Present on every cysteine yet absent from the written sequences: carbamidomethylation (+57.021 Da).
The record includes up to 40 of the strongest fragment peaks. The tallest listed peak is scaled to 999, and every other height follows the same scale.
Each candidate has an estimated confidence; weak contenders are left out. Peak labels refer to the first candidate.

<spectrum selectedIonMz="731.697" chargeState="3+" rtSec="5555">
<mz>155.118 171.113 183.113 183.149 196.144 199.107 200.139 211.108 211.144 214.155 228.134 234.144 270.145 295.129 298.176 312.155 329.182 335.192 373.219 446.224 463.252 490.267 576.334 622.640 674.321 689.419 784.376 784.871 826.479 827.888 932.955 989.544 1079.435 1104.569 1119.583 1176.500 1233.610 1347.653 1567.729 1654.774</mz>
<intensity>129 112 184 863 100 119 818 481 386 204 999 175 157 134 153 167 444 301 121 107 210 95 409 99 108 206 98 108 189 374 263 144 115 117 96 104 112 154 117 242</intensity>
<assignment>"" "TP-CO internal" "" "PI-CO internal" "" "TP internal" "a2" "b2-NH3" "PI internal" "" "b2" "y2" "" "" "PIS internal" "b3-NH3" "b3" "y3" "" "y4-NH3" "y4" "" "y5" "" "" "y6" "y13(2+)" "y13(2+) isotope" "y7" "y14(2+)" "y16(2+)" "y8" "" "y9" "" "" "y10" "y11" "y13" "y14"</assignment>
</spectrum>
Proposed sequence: NLTPISGYNEDYHILQTSK
Probability: 0.99
Not ruled out: none
PTMs: none
Chemical formula: C97H149N25O33
Calculated mass: 2192.0750 Da
Backbone bonds with an ion: 14 of 18
Precursor neutral mass: 2192.069 Da
Residues the ladder does not order: N1-L2, P4-I5, G7-Y8, S18-K19

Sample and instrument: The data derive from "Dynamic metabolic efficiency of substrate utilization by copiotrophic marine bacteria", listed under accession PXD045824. The study covers Alteromonas macleodii and Ruegeria pomeroyi DSS-3. Sample details: strain: DSS-3; material: cells; medium: acetate. Digestion of the proteins employed trypsin. The mass spectrometer used for acquisition was Orbitrap Fusion.